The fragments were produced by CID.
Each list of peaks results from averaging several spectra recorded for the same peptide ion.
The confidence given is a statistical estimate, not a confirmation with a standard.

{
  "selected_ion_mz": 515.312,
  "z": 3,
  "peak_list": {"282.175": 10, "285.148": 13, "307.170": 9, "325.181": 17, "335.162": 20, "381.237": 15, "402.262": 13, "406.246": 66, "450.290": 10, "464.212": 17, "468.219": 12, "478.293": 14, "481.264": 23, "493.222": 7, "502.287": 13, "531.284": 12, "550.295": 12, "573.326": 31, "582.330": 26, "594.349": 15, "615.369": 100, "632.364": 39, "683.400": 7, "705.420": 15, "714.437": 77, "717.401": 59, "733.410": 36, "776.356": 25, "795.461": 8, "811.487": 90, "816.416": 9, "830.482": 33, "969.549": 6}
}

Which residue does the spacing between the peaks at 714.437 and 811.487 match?
Gap: 97.050 | Match: proline (P) | Residue mass: 97.053

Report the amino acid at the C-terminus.
Lysine, symbol K.

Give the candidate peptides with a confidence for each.
APLVPPGTPVVNALAK
Estimated confidence: 99%

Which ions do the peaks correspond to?
282.175 [b3], 285.148 [int. VNA], 381.237 [b4], 402.262 [y4], 406.246 [y8++], 478.293 [b5], 481.264 [int. PVVNA], 573.326 [y12-H2O++], 582.330 [y12++], 594.349 [int. PVVNAL], 615.369 [y6], 632.364 [b7], 705.420 [a8], 714.437 [y7], 733.410 [b8], 811.487 [y8], 969.549 [y10]

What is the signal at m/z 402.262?
The ion y4 gives the peak at m/z 402.262; it corresponds to the last 4 residues (ALAK), charge 1+.

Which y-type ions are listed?
y4, y6, y7, y8, y10 and y12.

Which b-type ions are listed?
b3, b4, b5, b7 and b8.